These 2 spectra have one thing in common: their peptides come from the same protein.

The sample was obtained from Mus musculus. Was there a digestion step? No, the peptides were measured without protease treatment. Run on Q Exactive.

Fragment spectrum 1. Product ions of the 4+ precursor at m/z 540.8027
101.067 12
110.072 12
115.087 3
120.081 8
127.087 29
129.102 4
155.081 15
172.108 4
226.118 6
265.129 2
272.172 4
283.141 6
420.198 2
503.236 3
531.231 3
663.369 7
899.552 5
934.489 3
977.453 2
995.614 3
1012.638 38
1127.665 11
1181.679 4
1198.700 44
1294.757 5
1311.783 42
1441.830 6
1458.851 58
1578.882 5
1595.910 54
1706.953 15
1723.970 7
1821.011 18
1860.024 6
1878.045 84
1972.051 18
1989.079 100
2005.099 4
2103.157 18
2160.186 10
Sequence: GPQGPQHFIADLSKKQRPR (0.99)
Interpreted peaks:
101.067 12 none
110.072 12 immonium H
115.087 3 none
120.081 8 immonium F
127.087 29 a2
129.102 4 none
155.081 15 b2
172.108 4 none
226.118 6 internal PQ
265.129 2 b3-H2O
272.172 4 y2
283.141 6 b3
420.198 2 internal GPQH
503.236 3 none
531.231 3 none
663.369 7 none
899.552 5 y7
934.489 3 none
977.453 2 none
995.614 3 y8-NH3
1012.638 38 y8
1127.665 11 y9
1181.679 4 y10-NH3
1198.700 44 y10
1294.757 5 y11-NH3
1311.783 42 y11
1441.830 6 y12-NH3
1458.851 58 y12
1578.882 5 y13-NH3
1595.910 54 y13
1706.953 15 y14-NH3
1723.970 7 y14
1821.011 18 y15
1860.024 6 y16-H2O
1878.045 84 y16
1972.051 18 none
1989.079 100 y17-NH3
2005.099 4 none
2103.157 18 y18
2160.186 10 precursor

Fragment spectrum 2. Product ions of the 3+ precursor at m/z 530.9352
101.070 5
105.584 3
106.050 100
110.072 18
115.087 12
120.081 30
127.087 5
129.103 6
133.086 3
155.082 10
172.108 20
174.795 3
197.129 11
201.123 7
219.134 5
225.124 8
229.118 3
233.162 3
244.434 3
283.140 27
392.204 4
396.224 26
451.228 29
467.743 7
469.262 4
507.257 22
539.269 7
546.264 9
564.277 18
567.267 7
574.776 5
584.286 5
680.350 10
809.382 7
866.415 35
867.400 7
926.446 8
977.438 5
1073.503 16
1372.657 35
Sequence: [Gln->pyro-Glu]-QLGPQGPQHFIADLS (0.99)
Interpreted peaks:
101.070 5 immonium Q
105.584 3 none
106.050 100 y1
110.072 18 immonium H
115.087 12 none
120.081 30 immonium F
127.087 5 internal GP-CO
129.103 6 none
133.086 3 none
155.082 10 internal GP
172.108 20 none
174.795 3 none
197.129 11 a2
201.123 7 y2-H2O
219.134 5 y2
225.124 8 b2
229.118 3 internal DL
233.162 3 none
244.434 3 none
283.140 27 internal GPQ
392.204 4 none
396.224 26 internal LGPQ
451.228 29 none
467.743 7 none
469.262 4 none
507.257 22 b5
539.269 7 none
546.264 9 b6-H2O
564.277 18 b6
567.267 7 none
574.776 5 none
584.286 5 none
680.350 10 none
809.382 7 none
866.415 35 none
867.400 7 none
926.446 8 b9
977.438 5 none
1073.503 16 b10
1372.657 35 b13

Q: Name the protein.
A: Gastrin (Gast, P48757).

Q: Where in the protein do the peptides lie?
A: QLGPQGPQHFIADLS (59-73), GPQGPQHFIADLSKKQRPR (61-79).

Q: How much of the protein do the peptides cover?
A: Covered residues: 21/101 (21%).